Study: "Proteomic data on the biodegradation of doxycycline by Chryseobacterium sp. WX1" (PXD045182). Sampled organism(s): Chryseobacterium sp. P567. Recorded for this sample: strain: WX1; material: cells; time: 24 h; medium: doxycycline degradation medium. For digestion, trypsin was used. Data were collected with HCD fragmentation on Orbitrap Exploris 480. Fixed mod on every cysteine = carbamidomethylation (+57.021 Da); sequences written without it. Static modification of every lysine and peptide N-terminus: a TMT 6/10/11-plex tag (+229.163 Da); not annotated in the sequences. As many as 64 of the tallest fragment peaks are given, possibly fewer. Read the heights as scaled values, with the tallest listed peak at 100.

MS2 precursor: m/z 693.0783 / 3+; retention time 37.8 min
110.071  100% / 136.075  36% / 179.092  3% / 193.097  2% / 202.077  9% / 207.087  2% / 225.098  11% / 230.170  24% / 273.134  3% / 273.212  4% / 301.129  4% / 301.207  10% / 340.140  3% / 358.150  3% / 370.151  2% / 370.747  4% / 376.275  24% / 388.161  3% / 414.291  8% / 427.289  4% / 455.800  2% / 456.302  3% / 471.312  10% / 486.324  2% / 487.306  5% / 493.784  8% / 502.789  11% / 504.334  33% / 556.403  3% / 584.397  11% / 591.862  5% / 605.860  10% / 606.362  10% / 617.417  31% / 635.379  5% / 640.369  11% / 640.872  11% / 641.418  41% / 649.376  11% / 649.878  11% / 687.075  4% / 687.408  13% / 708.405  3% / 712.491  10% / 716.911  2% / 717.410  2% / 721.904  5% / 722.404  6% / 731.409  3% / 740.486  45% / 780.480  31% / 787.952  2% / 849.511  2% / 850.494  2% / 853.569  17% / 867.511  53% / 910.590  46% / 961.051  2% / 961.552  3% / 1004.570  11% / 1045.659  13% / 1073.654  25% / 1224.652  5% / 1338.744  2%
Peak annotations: {"110.071": "imm(H)", "136.075": "imm(Y)", "207.087": "internal HS-18", "225.098": "internal HS", "230.170": "cleaved tag", "273.134": "internal YH-28", "273.212": "a1", "301.129": "internal YH", "301.207": "b1", "358.150": "internal GYH", "370.151": "internal YHS-18", "376.275": "y1", "388.161": "internal YHS", "414.291": "b2", "471.312": "b3", "486.324": "y2-18", "487.306": "y2-17", "493.784": "y6-18(2+)", "502.789": "y6(2+)", "504.334": "y2", "556.403": "a4", "584.397": "b4", "605.860": "b10(2+)", "606.362": "b10(2+) isotope", "617.417": "y3", "640.369": "b11-18(2+)", "640.872": "b11-18(2+) isotope", "641.418": "b5", "649.376": "b11(2+)", "649.878": "b11(2+) isotope", "687.075": "parent-18(3+)", "687.408": "parent-17(3+)", "712.491": "a6", "721.904": "b12-18(2+)", "722.404": "b12-18(2+) isotope", "740.486": "b6", "780.480": "y4", "850.494": "y5-17", "853.569": "b7", "867.511": "y5", "910.590": "b8", "1004.570": "y6", "1045.659": "a9", "1073.654": "b9", "1224.652": "y8"}
Suggested sequence: ALGLGVLGYHSYLQK
ID confidence: 99%
Modifications: only the fixed ones
Bond coverage: 14 of 14
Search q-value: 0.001
Precursor neutral mass: 2076.213 Da
Residues whose order the peaks leave open: none